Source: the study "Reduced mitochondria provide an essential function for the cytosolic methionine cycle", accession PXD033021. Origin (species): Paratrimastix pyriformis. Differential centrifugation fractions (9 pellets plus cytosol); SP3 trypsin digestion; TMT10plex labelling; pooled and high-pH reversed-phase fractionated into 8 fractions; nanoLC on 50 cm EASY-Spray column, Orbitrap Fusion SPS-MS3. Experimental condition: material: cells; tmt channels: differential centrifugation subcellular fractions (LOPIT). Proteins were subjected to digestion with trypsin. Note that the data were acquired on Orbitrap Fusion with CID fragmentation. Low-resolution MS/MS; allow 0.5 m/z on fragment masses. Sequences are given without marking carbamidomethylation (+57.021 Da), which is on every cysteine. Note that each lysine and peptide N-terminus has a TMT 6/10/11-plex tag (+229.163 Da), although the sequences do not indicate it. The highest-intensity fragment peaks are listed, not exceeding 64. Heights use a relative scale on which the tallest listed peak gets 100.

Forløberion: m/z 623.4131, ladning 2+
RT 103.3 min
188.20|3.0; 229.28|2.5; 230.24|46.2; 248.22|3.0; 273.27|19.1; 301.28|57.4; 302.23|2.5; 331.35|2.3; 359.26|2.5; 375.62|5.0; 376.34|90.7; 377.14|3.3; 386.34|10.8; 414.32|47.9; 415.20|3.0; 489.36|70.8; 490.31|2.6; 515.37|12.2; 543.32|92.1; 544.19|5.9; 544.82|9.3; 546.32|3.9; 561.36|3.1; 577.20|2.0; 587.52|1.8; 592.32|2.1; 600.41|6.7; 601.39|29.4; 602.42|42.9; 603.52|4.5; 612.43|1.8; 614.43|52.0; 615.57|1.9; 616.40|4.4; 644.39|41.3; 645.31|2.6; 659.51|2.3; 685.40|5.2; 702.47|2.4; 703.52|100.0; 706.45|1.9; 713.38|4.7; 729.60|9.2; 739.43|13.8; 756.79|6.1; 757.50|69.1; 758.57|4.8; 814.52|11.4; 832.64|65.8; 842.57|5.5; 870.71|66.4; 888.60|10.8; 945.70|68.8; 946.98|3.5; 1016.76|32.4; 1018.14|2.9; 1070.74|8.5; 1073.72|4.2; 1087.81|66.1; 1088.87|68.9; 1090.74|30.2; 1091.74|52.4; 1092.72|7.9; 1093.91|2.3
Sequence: ALETLIK
Match confidence: toss-up
Competing matches: ALETLLK (toss-up)
Leucine and isoleucine cannot be told apart here.
Precursor neutral mass: 1244.812 Da
Peaks accounted for, assuming the first: y_4 (703.52), b_3 (543.32), y_1 (376.34), y_2 (489.36), b_5 (757.50), y_6 (945.70), b_6 (870.71), y_5 (832.64), b_1 (301.28), precursor-H2O^2 (614.43), b_2 (414.32), y_3 (602.42), b_4 (644.39), a_1 (273.27), b_5-H2O (739.43), a_3 (515.37), y_5-H2O (814.52), a_2 (386.34), b_3 iso1 (544.19), a_6 (842.57), b_5 iso1 (758.57), y_3 iso1 (603.52), a_4 (616.40), b_2 iso1 (415.20), y_2 iso1 (490.31), b_4 iso1 (645.31), y_1-NH3 (359.26)